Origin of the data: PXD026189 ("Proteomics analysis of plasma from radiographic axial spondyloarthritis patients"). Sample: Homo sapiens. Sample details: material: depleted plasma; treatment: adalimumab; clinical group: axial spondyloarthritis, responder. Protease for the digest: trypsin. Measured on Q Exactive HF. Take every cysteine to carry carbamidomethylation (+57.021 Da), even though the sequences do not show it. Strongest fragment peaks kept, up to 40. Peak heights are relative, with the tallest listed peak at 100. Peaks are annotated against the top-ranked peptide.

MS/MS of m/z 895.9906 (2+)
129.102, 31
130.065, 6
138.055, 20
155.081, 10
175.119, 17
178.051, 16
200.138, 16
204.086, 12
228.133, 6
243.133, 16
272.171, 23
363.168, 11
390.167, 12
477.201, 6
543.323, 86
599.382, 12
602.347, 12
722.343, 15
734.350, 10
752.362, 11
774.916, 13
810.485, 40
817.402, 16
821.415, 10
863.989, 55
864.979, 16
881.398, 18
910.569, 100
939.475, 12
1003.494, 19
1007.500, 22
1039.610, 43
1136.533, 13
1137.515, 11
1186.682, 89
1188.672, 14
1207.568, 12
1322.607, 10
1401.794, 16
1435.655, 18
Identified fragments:
y1 +R: 175.12
y2 +P: 272.17
y5 +LTL: 599.38
y8 +PTL: 910.57
y9 +Q[+0.9840]: 1039.61
y10 +F: 1186.68
y12 +SK: 1401.79
y13²⁺ +M[+15.9949]: 774.92
b2 +LE: 243.13
b3 +M[+15.9949]: 390.17
b4 +S: 477.20
b6 +KF: 752.36
b7 +Q[+0.9840]: 881.40
b6-H2O: 734.35
b7-CH4SO: 817.40
parent-CH4SO²⁺: 863.99
int(M[+15.9949]SK): 363.17
Best hit: LEM[+15.9949]SKFQ[+0.9840]PTLLTLPR (confidence 99%)
Modifications: oxidation on M3 and deamidation on Q7
Calculated mass: 1789.9648 Da
Precursor error: +1.0 ppm
Explained intensity: 52%
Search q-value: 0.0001
Protein: Plasma protease C1 inhibitor (SERPING1, P05155)
Observed mass: 1789.967 Da
Stretches of unproven order: L1-E2, P8-L10, L11-L13